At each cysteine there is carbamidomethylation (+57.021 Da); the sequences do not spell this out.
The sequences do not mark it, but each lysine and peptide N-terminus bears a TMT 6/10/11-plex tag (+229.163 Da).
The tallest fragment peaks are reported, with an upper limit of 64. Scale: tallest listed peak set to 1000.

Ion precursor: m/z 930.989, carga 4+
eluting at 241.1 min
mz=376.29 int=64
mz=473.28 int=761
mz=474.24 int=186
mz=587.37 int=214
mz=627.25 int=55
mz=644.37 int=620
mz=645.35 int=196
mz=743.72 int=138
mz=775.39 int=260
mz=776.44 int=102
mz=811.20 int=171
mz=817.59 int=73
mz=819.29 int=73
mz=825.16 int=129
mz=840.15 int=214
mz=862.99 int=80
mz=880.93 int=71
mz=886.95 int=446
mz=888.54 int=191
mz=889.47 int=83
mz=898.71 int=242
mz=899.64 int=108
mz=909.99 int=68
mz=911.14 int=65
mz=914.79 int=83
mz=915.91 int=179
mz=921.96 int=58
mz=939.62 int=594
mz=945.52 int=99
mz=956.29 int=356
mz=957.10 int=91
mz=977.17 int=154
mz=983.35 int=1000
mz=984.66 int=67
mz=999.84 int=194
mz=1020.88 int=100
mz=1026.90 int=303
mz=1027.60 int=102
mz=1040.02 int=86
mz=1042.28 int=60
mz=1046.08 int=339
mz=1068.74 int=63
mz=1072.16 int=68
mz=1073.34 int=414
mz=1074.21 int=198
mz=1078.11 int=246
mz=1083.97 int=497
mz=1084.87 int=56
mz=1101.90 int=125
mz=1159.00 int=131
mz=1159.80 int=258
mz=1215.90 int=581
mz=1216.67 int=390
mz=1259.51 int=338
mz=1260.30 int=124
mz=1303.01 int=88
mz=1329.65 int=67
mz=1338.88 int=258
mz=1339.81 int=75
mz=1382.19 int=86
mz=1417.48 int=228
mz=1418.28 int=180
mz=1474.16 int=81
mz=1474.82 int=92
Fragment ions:
| m/z | ion |
|---|---|
| 376.29 | y1 |
| 473.28 | y2 |
| 587.37 | y3 |
| 644.37 | y4 |
| 775.39 | y5 |
| 888.54 | y6 |
| 817.59 | b5 |
| 743.72 | b10(2+) |
| 825.16 | b11(2+) |
| 898.71 | b12(2+) |
| 956.29 | b13(2+) |
| 999.84 | b14(2+) |
| 1073.34 | b15(2+) |
| 1101.90 | b16(2+) |
| 1159.00 | b17(2+) |
| 1215.90 | b18(2+) |
| 1259.51 | b19(2+) |
| 1382.19 | b22(2+) |
| 1417.48 | b23(2+) |
| 1474.16 | b24(2+) |
| 474.24 | y2+i |
| 645.35 | y4+i |
| 776.44 | y5+i |
| 889.47 | y6+i |
Leading candidate: LLVVYPWTQRYFDSFGDLSSASAIMGNPK
Certainty: secure
Formula: C167[13C]8H264N38[15N]2O47S | Matched intensity: 44% | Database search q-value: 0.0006 | Neutral mass: 3719.927 Da | Residues whose order the peaks leave open: L1-Y5, P6-R10, S20-S22

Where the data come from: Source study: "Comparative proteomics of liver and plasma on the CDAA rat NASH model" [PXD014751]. The sample material stems from Rattus norvegicus. Conditions of this sample: strain: Han Wistar (RjHan:WI); time: 12 weeks on diet; diet: CDAA and CSAA animals mixed in one TMT plex. The digest was prepared with trypsin. Data were collected with CID fragmentation on Orbitrap Fusion Lumos. Low-resolution MS/MS; allow 0.5 m/z on fragment masses.